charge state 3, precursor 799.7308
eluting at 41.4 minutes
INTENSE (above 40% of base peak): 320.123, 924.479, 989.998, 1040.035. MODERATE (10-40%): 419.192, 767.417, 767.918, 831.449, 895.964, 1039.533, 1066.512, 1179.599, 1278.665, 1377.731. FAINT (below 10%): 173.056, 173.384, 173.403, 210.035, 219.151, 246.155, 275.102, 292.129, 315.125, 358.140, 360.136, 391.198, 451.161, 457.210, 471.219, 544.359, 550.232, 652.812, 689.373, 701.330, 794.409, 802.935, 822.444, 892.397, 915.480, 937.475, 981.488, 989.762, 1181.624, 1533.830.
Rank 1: DGFVMGEGAGVVVLEDYDKAVAR
Certainty: 0.99
Not ruled out: -
Theoretical neutral mass: 2396.1682 Da | Error: +1.0 ppm | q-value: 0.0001 | Protein: 3-oxoacyl-[acyl-carrier-protein] synthase 2 (fabF2, A0A0D8FRM2) | Position in protein: 216-238 | Precursor neutral mass: 2396.171 Da | Order not shown by the fragments: D1-G2, G10-V11, Y17-D18, K19-V21, A22-R23
Fragment annotation:
| m/z | ion |
|---|---|
| 246.16 | y2 +AR |
| 544.36 | y5 +KAV |
| 822.44 | y7 +YD |
| 937.48 | y8 +D |
| 1066.51 | y9 +E |
| 1179.60 | y10 +L |
| 1278.67 | y11 +V |
| 1377.73 | y12 +V |
| 689.37 | y12²⁺ |
| 1533.83 | y14 +GV |
| 767.42 | y14²⁺ |
| 802.94 | y15²⁺ +A |
| 831.45 | y16²⁺ +G |
| 895.96 | y17²⁺ +E |
| 924.48 | y18²⁺ +G |
| 990.00 | y19²⁺ +M |
| 1039.53 | y20²⁺ +V |
| 173.06 | b2 +DG |
| 320.12 | b3 +F |
| 419.19 | b4 +V |
| 550.23 | b5 +M |
| 915.48 | y18-H2O²⁺ |
| 981.49 | y19-NH3²⁺ |
| 292.13 | a3 |
| 391.20 | a4 |
| 767.92 | y14²⁺ 13C |
| 1040.04 | y20²⁺ 13C |

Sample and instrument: The sample was prepared from Ferrimicrobium acidiphilum DSM 19497. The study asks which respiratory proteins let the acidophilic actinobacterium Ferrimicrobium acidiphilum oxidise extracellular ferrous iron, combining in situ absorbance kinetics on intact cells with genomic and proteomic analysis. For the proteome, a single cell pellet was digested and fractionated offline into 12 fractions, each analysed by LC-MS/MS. Protease for the digest: trypsin. Acquisition: HCD on Orbitrap Fusion.